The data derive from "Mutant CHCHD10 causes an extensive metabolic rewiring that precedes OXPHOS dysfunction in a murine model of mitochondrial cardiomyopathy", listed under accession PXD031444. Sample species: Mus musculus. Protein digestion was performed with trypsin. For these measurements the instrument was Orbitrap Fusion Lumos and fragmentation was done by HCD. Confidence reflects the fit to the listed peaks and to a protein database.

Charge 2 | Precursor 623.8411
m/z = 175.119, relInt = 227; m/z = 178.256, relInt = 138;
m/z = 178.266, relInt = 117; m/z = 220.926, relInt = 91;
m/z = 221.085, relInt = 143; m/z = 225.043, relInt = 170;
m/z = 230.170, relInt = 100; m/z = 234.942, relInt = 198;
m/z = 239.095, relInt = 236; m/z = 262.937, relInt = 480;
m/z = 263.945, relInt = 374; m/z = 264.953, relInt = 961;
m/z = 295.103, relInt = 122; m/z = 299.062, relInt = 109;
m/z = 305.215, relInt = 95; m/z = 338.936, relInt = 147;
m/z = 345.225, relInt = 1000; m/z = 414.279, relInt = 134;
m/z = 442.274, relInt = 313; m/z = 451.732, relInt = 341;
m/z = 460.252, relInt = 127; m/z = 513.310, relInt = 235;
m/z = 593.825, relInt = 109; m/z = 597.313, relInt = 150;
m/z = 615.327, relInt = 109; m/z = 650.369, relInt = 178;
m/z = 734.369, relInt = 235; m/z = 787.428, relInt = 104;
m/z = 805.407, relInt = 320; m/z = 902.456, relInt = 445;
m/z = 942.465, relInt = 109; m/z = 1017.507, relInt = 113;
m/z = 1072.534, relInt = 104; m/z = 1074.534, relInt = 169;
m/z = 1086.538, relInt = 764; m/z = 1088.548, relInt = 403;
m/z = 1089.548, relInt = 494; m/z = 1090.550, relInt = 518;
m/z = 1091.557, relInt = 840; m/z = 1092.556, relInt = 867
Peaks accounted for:
| m/z | ion |
|---|---|
| 175.119 | y1 +R |
| 345.225 | y3 +LG |
| 460.252 | y4 +D |
| 597.313 | y5 +H |
| 734.369 | y6 +H |
| 805.407 | y7 +A |
| 442.274 | b1 +[TMTpro]-H |
| 513.310 | b2 +A |
| 650.369 | b3 +H |
| 787.428 | b4 +H |
| 902.456 | b5 +D |
| 451.732 | b5++ |
| 414.279 | a1 |
| 615.327 | precursor-NH3++ |
| 305.215 | cleaved tag |
Proposed sequence: [TMTpro]-HAHHDLGR [very strong, 99%]
Chemical formula: C47[13C]7H84N18[15N]2O14
Monoisotopic mass: 1245.6651 Da
Precursor mass error: +2.0 ppm
Bond coverage: 6 of 7
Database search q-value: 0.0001